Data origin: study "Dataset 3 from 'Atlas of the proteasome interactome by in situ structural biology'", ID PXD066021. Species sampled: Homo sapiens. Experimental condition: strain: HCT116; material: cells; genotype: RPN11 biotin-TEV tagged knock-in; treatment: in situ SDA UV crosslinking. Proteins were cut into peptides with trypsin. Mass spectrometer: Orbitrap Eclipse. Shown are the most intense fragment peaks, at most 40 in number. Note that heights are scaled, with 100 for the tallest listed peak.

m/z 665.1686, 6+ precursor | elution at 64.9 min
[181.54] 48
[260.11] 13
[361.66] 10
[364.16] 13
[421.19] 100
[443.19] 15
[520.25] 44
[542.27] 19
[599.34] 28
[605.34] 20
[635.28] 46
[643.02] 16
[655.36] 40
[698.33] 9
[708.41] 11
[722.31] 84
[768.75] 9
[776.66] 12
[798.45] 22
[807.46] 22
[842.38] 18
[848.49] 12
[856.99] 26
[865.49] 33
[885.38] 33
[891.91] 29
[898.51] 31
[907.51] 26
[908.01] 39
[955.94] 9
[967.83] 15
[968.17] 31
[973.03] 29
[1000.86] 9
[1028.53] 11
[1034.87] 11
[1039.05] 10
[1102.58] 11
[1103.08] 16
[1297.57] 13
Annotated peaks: 364.16 -> y3, 421.19 -> y4, 520.25 -> y5, 635.28 -> y6, 722.31 -> y7, 361.66 -> y7^2, 885.38 -> y8, 443.19 -> y8^2, 1297.57 -> y12, 842.38 -> y15^2, 891.91 -> y16^2, 955.94 -> y17^2, 542.27 -> b4, 655.36 -> b5, 865.49 -> b7, 708.41 -> b12^2, 807.46 -> b14^2, 856.99 -> b15^2, 907.51 -> b16^2, 605.34 -> b16^3, 973.03 -> b17^2, 1102.58 -> b19^2, 967.83 -> b25^3, 1000.86 -> b26^3, 798.45 -> b14-18^2, 898.51 -> b16-18^2, 260.11 -> int MQ, 908.01 -> b16^2 isotope, 968.17 -> b25^3 isotope, 1103.08 -> b19^2 isotope
Interpretation: YQIHIPLPPKIDPTVTMMQVEEKPDVTYSDVGGC[+57.0215]K (0.99)
Modified residues: carbamidomethylation on C34; Calculated monoisotopic mass: 3984.9675 Da; Mass error: +0.1 ppm; Bonds covered: 20 of 34; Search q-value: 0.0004; Protein: 26S proteasome regulatory subunit 7 (PSMC2, P35998); Species: Homo sapiens; Residues the ladder does not order: Y1-H4, P6-L7, P8-D12, P13-T14, E21-K23, P24-D25, G33-K35